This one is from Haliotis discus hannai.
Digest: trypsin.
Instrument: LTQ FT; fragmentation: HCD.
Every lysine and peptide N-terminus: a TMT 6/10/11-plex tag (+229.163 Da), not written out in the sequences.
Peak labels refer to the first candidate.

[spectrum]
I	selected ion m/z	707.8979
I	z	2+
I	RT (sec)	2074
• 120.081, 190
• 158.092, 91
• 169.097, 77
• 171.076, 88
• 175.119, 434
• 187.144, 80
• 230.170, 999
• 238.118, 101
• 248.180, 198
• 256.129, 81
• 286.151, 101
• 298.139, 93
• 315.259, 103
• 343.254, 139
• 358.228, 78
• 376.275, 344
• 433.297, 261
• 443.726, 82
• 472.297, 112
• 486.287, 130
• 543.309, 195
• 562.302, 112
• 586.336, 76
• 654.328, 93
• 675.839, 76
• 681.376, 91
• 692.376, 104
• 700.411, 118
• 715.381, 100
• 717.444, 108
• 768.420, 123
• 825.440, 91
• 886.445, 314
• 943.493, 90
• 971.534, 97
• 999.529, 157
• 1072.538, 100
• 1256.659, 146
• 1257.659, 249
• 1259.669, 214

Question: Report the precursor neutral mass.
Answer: Result 1413.781 Da; calc: (m/z − 1.00728) × 2.

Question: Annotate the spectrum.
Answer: y(1) = 175.12; y(6) = 700.41; y(8) = 943.49; y(9) = 1072.54; b(1) = 343.25; b(2) = 472.30; b(3) = 586.34; b(4) = 715.38; b(6) = 886.45; b(7) = 999.53; y(1)-NH3 = 158.09; y(2)-NH3 = 286.15; a(1) = 315.26; a(7) = 971.53; tag ion = 230.17

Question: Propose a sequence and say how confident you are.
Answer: LENENGILQR, 99%

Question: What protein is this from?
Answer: Paramyosin (A0A286QYA2), residues 371 to 380.

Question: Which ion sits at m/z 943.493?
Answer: m/z 943.493 represents y(8), namely the last 8 residues (NENGILQR), charge 1+.

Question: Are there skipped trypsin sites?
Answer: No site was missed.

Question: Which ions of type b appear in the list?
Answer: b1, b2, b3, b4, b6 and b7.